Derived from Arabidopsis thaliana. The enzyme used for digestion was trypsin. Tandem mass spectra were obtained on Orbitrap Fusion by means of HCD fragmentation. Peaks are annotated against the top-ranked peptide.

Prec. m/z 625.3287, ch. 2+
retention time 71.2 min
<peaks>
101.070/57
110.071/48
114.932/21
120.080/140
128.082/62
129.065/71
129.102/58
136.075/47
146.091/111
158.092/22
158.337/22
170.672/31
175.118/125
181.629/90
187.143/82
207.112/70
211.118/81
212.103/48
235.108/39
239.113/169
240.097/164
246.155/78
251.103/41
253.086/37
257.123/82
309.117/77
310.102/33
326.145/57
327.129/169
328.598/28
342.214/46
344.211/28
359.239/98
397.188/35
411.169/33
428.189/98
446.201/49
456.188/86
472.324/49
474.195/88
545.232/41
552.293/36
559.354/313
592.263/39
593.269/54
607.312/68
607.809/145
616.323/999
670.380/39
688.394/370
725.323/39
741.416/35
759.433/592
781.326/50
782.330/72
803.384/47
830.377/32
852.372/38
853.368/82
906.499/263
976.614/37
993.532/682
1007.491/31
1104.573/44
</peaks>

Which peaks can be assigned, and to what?
a1 101.070 | immonium F 120.080 | y1-NH3 158.092 | y1 175.118 | internal SF-CO 207.112 | internal SF 235.108 | b2-H2O 239.113 | b2-NH3 240.097 | y2 246.155 | b2 257.123 | b3-H2O 326.145 | b3-NH3 327.129 | y3-NH3 342.214 | y3 359.239 | y4 472.324 | b4-NH3 474.195 | b5-NH3 545.232 | y10-H2O^2+ 552.293 | y5 559.354 | precursor-H2O^2+ 616.323 | y6-H2O 670.380 | y6 688.394 | y7-H2O 741.416 | y7 759.433 | y8 906.499 | y9 993.532 | y10-NH3 1104.573

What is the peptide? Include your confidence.
QQSFAESILAR
P(correct): 0.99